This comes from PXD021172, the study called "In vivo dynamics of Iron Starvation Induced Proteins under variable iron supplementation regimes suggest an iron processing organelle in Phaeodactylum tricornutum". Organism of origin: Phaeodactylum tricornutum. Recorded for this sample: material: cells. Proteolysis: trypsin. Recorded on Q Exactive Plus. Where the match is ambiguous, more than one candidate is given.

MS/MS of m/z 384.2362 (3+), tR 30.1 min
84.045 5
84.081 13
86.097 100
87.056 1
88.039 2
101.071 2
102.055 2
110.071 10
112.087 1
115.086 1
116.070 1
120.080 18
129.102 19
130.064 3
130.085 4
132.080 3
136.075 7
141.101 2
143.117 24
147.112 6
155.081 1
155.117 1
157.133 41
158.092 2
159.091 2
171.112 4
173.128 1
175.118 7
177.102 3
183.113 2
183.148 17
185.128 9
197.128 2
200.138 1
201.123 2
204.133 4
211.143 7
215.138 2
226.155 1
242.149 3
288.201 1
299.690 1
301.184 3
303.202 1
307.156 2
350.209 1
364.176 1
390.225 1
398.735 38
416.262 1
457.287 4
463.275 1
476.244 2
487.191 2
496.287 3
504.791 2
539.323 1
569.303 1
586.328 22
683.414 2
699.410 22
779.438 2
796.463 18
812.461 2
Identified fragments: -
Best match: unidentified
Neutral mass: 1149.687 Da